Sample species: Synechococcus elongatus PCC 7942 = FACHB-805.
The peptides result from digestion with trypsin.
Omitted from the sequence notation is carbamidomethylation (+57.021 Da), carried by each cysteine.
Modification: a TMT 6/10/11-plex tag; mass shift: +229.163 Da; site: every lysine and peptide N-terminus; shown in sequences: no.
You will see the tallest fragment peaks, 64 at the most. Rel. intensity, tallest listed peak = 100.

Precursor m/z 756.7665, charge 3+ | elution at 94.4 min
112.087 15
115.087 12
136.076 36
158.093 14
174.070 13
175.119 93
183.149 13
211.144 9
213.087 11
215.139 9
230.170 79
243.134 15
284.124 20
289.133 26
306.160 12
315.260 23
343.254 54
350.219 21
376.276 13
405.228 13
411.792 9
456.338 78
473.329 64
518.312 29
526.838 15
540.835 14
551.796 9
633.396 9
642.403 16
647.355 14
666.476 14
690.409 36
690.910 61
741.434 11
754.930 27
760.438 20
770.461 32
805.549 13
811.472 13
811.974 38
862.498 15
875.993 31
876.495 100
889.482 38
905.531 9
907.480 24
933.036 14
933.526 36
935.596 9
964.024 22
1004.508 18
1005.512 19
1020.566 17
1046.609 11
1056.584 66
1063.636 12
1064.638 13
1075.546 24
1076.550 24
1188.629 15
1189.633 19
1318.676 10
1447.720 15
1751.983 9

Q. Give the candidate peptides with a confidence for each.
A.
1. LLPLREELADELEIVMR 99%

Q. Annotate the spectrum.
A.
  175.12 y1
  230.17 intact tag
  456.34 b2
  343.25 b1
  889.48 y7
  690.41 b10++
  875.99 b13++
  518.31 y4
  754.93 b11++
  289.13 y2-NH3
  1076.55 y9 iso1
  1075.55 y9
  315.26 a1
  760.44 y6
  1189.63 y10 iso1
  1005.51 y8 iso1
  1004.51 y8
  1188.63 y10
  243.13 internal-EL
  112.09 Imm-R-NH3
  666.48 b4
  540.84 b7++
  647.36 y5
  158.09 y1-NH3
  805.55 b5-NH3
  811.47 b12++
  183.15 internal-LP-CO
  1064.64 b7-NH3 iso1
  405.23 y3
  306.16 y2
  1063.64 b7-NH3
  211.14 internal-LP
  411.79 b5++
  215.14 internal-EL-CO

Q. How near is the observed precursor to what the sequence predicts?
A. The mass error is +0.7 ppm, as the calculated m/z is 756.7660.